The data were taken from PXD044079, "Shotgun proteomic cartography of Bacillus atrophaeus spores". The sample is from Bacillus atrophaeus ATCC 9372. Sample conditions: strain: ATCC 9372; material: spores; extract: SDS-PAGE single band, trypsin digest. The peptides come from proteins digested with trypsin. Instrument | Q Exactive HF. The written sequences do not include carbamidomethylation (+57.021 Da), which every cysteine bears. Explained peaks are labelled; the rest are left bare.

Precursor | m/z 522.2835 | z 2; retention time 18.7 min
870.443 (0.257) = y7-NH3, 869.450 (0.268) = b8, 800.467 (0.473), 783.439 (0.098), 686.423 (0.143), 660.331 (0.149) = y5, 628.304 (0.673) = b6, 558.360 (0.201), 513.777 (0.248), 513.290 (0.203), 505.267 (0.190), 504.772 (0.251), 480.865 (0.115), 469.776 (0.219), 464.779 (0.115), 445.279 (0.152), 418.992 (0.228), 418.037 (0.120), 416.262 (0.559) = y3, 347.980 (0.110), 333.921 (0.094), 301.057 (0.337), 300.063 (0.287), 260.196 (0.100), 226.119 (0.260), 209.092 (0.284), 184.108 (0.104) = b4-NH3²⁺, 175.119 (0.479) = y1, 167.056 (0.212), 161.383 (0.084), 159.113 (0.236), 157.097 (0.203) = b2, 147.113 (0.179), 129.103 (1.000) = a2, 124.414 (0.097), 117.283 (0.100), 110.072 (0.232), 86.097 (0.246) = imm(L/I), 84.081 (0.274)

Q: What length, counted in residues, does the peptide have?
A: Peptide length = 9 residues.

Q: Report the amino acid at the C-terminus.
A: R, arginine.

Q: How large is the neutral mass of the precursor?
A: Result 1042.552 Da; calc: (m/z − 1.00728) × 2.

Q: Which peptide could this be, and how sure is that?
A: GVAREDIQR, probability 98%
Probable second peptide in the scan: NKNQIGQLK [z=2] - y1 147.113, y2 260.196, y4 445.279, y5 558.360, y6 686.423, y7 800.467